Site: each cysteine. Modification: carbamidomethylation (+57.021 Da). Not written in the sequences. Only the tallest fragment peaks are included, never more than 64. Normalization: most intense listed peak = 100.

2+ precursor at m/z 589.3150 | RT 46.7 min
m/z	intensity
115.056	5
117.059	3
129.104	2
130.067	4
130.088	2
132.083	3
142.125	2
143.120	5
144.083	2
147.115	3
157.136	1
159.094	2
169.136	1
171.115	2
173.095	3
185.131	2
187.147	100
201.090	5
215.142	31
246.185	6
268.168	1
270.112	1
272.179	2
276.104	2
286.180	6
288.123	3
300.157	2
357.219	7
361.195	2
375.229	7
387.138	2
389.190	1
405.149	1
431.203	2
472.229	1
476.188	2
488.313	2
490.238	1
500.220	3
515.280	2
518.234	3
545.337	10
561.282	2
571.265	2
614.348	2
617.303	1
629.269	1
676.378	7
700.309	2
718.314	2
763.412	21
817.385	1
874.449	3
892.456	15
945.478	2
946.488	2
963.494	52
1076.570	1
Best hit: TLAESMGIEVK
Est. probability: 99%
Mods: none
Chemical formula: C50H88N12O18S
Monoisotopic mass: 1176.6060 Da
Matched intensity: 86%
Cleavages seen: 10 of 10
Taxon: Homo sapiens
Observed mass: 1176.615 Da
Residues whose order the peaks leave open: none
Explained peaks: 129.10 -> y1-H2O; 130.09 -> y1-NH3; 143.12 -> int(GI-CO); 147.12 -> y1; 157.14 -> int(LA-CO); 171.12 -> int(GI); 173.10 -> int(AE-CO); 185.13 -> int(LA); 187.15 -> a2; 201.09 -> int(AE); 215.14 -> b2; 246.19 -> y2; 268.17 -> b3-H2O; 270.11 -> int(AES-H2O); 276.10 -> int(SMG); 286.18 -> b3; 288.12 -> int(AES); 300.16 -> int(GIE); 357.22 -> y3-H2O; 375.23 -> y3; 389.19 -> int(SMGI); 405.15 -> int(ESMG); 431.20 -> int(MGIE); 488.31 -> y4; 545.34 -> y5; 676.38 -> y6; 763.41 -> y7; 874.45 -> y8-H2O; 892.46 -> y8; 945.48 -> y9-H2O; 946.49 -> y9-H2O M+1; 963.49 -> y9; 1076.57 -> y10

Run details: Organism(s): Homo sapiens. The peptides result from digestion with trypsin. Precursor fragmentation: HCD.